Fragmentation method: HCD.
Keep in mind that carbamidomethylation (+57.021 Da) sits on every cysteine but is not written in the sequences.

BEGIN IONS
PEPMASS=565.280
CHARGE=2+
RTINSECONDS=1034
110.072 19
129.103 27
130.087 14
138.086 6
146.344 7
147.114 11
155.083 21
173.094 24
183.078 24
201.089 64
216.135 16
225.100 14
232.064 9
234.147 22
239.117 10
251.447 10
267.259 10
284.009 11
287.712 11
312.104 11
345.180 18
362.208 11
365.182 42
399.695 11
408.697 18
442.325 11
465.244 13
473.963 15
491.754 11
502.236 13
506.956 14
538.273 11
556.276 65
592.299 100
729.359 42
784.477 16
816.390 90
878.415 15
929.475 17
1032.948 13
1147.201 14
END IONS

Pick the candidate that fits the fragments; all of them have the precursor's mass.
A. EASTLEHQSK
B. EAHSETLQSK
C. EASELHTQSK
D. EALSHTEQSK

Option D.

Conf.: near certain, 99%
Annotated peaks: {"110.072": "imm. H", "129.103": "y1-H2O", "130.087": "y1-NH3", "147.114": "y1", "173.094": "a2", "183.078": "b2-H2O", "201.089": "b2", "216.135": "y2-H2O", "225.100": "int SH", "234.147": "y2", "239.117": "int HT", "345.180": "y3-NH3", "362.208": "y3", "365.182": "y6++", "399.695": "y7-H2O++", "408.697": "y7++", "465.244": "y8++", "491.754": "y9-H2O++", "538.273": "b5", "556.276": "parent-H2O++", "592.299": "y5", "729.359": "y6", "816.390": "y7", "878.415": "b8-H2O", "929.475": "y8"}